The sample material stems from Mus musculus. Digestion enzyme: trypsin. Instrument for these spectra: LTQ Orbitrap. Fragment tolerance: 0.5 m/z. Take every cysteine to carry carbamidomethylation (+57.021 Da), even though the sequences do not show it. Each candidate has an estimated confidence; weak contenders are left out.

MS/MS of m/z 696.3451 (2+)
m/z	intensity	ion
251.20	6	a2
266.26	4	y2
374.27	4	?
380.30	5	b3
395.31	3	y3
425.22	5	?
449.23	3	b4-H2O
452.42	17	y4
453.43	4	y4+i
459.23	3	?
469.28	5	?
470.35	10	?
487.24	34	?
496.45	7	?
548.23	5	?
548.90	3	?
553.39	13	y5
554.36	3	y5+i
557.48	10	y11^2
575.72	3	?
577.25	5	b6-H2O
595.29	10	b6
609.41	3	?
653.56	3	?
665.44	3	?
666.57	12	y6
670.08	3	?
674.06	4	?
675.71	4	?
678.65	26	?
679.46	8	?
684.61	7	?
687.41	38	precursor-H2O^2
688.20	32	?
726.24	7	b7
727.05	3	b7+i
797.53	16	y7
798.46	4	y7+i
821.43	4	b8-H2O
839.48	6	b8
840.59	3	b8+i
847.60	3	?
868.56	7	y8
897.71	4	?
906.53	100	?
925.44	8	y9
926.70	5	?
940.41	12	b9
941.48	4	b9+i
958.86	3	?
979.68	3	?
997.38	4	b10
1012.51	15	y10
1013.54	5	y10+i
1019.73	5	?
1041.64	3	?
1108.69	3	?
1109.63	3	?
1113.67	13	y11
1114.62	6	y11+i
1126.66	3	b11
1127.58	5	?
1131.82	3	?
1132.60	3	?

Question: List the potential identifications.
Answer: DYTSGAMLTGELK(+6.02)
Est. probability: 0.99